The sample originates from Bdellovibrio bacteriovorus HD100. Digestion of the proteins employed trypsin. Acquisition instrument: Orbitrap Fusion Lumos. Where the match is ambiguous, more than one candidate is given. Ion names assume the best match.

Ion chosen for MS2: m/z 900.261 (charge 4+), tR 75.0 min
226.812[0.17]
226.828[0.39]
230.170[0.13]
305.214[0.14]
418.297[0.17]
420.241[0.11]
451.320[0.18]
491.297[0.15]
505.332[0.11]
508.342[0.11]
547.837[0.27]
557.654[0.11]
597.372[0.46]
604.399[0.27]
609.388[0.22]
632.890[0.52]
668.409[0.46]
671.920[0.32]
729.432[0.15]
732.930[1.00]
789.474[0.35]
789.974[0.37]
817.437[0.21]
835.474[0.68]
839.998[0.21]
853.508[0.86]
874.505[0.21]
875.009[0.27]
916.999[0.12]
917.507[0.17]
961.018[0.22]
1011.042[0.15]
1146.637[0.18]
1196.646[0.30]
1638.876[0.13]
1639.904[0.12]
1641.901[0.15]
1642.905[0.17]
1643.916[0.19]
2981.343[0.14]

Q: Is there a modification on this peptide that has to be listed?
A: Yes, as follows: a TMTpro tag on the N-terminus, a TMTpro tag on K2, a TMTpro tag on K17 and a TMTpro tag on K22.

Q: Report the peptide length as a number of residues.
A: 22 residues long.

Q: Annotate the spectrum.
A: 451.320 = y1, 508.342 = y2, 609.388 = y3, 853.508 = y5, 671.920 = y7++, 729.432 = y8++, 835.474 = y10++, 916.999 = y11++, 1011.042 = y13++, 420.241 = b1, 491.297 = b3++, 547.837 = b4++, 597.372 = b5++, 632.890 = b6++, 668.409 = b7++, 732.930 = b8++, 789.474 = b9++, 839.998 = b10++, 874.505 = b11-H2O++, 875.009 = b11-NH3++, 817.437 = int PDDGK[TMTpro], 305.214 = cleaved tag, 789.974 = b9++ isotope, 917.507 = y11++ isotope

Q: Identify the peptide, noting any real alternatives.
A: [TMTpro]-DK[TMTpro]ELVAAEITSYPDDGK[TMTpro]PFTGK[TMTpro]
Probability: 0.99
Lower-ranked matches: none

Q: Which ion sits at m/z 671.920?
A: The peak at m/z 671.920 is assigned to y7++, which represents the last 7 residues (GKPFTGK), charge 2+.